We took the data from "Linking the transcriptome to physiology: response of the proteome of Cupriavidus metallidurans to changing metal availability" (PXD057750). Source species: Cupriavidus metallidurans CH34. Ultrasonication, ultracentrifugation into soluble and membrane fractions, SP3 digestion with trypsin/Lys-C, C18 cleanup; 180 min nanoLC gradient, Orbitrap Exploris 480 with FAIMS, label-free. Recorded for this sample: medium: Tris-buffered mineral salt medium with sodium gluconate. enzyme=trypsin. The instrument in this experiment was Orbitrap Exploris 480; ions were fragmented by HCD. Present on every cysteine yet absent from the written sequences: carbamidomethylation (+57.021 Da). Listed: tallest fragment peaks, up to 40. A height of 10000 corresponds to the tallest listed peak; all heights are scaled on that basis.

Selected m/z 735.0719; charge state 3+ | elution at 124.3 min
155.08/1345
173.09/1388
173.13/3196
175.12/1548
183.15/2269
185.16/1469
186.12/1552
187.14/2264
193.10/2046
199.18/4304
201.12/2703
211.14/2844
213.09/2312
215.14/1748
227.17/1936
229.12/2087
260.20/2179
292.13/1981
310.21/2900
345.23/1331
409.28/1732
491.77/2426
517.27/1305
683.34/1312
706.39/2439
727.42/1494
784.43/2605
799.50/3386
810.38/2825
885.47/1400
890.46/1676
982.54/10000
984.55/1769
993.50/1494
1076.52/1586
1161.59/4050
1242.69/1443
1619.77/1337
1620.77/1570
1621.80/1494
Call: TVPLVVPDEASIPTGPIGDAVR [very likely, 90%]
Calculated mass: 2202.1896 Da
Error: +1.9 ppm
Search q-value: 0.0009
Protein match: Cytochrome C (Rmet_5347, Q1LCC0)
Protein positions: 27-48
Observed mass: 2202.194 Da
Annotation: 982.54 y10, 173.13 a2, 310.21 int VPL, 201.12 b2, 784.43 y8, 491.77 y10++, 409.28 int VPLV, 175.12 y1, 727.42 y7, 885.47 y9, 345.23 y3, 517.27 y5